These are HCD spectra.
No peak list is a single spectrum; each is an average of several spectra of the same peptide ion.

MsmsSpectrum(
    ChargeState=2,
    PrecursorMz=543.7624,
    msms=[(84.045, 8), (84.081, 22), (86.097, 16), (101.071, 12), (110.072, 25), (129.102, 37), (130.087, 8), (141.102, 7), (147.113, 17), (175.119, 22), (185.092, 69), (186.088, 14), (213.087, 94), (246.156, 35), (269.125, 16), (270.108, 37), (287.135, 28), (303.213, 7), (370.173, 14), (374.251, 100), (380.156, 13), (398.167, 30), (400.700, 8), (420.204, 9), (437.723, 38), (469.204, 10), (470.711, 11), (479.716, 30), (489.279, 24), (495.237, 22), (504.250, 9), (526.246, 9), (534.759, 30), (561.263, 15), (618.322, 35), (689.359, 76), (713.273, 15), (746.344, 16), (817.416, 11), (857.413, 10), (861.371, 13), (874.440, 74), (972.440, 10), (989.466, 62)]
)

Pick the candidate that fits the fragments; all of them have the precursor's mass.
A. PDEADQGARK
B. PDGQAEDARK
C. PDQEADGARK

Pick B, PDGQAEDARK. Matched b and y ions: 10 for A, 17 for B and 10 for C.

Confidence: near certain, 99%
What each peak is: 84.045 -> immonium E-H2O, 84.081 -> immonium K-NH3, 101.071 -> immonium Q, 129.102 -> y1-H2O, 130.087 -> y1-NH3, 147.113 -> y1, 185.092 -> a2, 186.088 -> int. GQ, 213.087 -> b2, 270.108 -> b3, 303.213 -> y2, 370.173 -> a4, 374.251 -> y3, 380.156 -> b4-H2O, 398.167 -> b4, 400.700 -> y7-NH3++, 437.723 -> y8++, 469.204 -> b5, 470.711 -> b9++, 489.279 -> y4, 495.237 -> y9++, 534.759 -> parent-H2O++, 618.322 -> y5, 689.359 -> y6, 713.273 -> b7, 817.416 -> y7, 857.413 -> y8-NH3, 874.440 -> y8, 972.440 -> y9-NH3, 989.466 -> y9